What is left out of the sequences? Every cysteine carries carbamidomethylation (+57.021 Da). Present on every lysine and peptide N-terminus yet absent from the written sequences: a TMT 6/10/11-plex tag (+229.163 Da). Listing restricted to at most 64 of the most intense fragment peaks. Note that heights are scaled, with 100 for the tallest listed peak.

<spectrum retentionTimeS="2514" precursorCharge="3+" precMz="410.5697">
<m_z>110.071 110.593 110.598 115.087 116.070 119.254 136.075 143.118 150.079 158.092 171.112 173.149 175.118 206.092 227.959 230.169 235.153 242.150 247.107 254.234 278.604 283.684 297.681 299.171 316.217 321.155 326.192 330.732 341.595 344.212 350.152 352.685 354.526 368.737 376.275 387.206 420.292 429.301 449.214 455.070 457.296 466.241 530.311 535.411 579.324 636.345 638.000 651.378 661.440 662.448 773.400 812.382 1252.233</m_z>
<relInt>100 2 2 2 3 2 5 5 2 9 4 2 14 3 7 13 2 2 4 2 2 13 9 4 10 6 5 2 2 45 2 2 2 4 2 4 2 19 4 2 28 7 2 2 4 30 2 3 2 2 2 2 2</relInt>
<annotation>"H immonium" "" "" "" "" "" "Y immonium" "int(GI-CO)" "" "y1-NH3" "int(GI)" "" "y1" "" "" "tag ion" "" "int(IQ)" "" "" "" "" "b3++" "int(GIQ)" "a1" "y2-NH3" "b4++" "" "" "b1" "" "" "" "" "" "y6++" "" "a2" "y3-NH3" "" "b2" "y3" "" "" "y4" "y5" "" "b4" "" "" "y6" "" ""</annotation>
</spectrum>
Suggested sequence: NLHGIQYR
Confidence in the match: firm
Elemental formula: C52[13C]4H89N16[15N]O14
Mass error: -0.5 ppm
Share of listed intensity explained: 81%
Bonds covered: 6 of 7
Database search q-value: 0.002
From protein: tRNA (cytosine(34)-C(5))-methyltransferase (Nsun2, Q9W4M9)
Organism: Drosophila melanogaster
Precursor neutral mass: 1228.687 Da
Cleavage: one end was not made by the enzyme
Stretches of unproven order: Q6-Y7

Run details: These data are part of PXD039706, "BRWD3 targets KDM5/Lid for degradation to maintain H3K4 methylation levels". The sample material stems from Drosophila melanogaster. Experimental condition: material: embryos; time: 18-24 h after egg laying; extract: anti-HA immunoprecipitation; mixed conditions: BRWD3-HA IP and Oregon-R control IP, 3 replicates each. The enzyme used for digestion was trypsin. Instrument and fragmentation method: Orbitrap Fusion, HCD.